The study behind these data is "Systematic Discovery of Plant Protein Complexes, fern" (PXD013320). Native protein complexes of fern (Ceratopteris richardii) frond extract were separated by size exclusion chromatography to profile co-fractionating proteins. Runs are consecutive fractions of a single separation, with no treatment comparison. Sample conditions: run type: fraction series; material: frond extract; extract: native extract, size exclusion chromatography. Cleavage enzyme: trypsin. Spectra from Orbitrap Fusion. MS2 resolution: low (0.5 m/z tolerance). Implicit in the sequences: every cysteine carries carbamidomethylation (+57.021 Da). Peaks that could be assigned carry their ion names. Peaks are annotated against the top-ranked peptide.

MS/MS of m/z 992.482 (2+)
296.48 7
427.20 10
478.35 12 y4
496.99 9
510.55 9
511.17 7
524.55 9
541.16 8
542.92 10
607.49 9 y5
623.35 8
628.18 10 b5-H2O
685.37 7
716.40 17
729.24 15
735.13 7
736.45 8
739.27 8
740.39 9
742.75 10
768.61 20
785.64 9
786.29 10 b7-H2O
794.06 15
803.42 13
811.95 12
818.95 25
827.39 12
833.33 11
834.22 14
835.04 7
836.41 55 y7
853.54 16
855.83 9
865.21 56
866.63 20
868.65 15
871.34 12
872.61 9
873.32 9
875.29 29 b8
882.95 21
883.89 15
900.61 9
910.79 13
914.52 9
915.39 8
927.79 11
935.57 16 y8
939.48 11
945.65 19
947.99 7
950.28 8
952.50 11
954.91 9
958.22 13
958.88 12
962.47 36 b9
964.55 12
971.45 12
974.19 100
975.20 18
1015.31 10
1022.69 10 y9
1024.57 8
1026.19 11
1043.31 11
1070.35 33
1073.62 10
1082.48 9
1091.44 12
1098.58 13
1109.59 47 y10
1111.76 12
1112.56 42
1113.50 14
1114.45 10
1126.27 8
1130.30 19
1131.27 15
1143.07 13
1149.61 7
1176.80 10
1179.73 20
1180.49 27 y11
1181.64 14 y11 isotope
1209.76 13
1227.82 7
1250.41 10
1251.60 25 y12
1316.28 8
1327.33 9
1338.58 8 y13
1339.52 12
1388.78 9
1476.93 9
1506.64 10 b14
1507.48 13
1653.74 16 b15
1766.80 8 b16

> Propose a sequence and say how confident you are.
(ac)-MEETLSAASSVTQEFLAK
Confidence in the match: 99%
Other contenders: none in contention

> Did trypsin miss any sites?
No, none.

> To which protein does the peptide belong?
Deoxyhypusine hydroxylase (KP509_11G022400, A0A8T2TTK7), residues 1 to 18.

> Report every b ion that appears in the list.
b8, b9, b14, b15 and b16.

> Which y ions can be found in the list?
y4, y5, y7, y8, y9, y10, y11, y12 and y13.